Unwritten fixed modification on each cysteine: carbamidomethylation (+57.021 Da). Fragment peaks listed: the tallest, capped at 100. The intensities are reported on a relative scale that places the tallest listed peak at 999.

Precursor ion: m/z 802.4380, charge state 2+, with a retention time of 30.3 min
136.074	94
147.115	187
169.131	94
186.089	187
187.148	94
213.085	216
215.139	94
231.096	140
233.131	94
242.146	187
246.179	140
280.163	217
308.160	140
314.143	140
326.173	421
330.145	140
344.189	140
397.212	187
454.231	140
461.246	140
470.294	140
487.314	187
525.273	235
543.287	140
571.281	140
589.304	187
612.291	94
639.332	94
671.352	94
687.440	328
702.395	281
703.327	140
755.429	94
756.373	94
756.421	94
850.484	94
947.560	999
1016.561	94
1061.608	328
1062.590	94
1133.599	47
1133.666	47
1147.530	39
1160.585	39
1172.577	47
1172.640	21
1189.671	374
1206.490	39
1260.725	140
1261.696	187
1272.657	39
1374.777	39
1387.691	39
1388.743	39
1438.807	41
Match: ETLAGANPYSIQLVK
Reliability: 0.99
Mods: none; Chemical formula: C72H118N18O23; Precursor error: -0.2 ppm; Share of listed intensity explained: 57%; Neutral mass: 1602.861 Da; Stretches of unproven order: E1-T2, L3-A4, G5-A6, P8-Y9, S10-I11, Q12-L13
Fragment ions:
947.560: y8
326.173: b3-18
1189.671: y11
1061.608: y9
687.440: y6
525.273: b6-18
213.085: b2-18
147.115: y1
186.089: AN internal
397.212: b4-18
487.314: y4
589.304: PYSIQ internal
231.096: b2
246.179: y2
454.231: b5-18
470.294: y4-17
543.287: b6
136.074: immonium Y
215.139: TL internal
1172.640: y11-17

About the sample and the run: Organism of origin: Cicer arietinum. The protease here was trypsin. These spectra were measured on TripleTOF 6600.